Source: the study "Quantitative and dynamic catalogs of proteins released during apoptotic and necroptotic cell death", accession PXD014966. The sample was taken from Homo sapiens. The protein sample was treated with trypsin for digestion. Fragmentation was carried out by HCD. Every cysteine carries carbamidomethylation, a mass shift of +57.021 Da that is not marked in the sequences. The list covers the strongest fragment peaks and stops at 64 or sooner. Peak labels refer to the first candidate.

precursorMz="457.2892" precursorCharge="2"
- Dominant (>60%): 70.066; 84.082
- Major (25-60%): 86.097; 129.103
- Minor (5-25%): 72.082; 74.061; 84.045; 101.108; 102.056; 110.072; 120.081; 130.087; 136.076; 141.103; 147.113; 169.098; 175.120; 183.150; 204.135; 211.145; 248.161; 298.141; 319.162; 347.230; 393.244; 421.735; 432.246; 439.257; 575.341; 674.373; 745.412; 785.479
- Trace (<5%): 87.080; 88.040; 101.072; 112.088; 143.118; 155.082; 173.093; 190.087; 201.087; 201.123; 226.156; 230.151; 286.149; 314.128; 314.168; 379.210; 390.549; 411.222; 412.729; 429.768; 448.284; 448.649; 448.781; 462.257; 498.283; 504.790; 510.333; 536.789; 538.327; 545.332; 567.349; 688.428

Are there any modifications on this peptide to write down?
No, there is none to report.

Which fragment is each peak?
147.11 = y1 | 248.16 = y2 | 347.23 = y3 | 462.26 = y4 | 575.34 = y5 | 688.43 = y6 | 785.48 = y7 | 393.24 = y7^2+ | 226.16 = b2 | 567.35 = b5 | 129.10 = y1-H2O | 130.09 = y1-NH3 | 230.15 = y2-H2O | 101.11 = a1 | 448.28 = prec-H2O^2+ | 448.78 = prec-NH3^2+ | 439.26 = internal PILD | 538.33 = internal PILDV | 70.07 = Imm-P | 72.08 = Imm-V | 74.06 = Imm-T | 84.08 = Imm-K-NH3 | 86.10 = Imm-L/I | 88.04 = Imm-D

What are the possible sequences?
KPILDVTK (fairly high, 90%)

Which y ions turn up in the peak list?
y1, y2, y3, y4, y5, y6 and y7.

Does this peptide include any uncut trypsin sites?
Zero missed sites.

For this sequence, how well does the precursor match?
Error -0.6 ppm vs. calculated m/z 457.2895.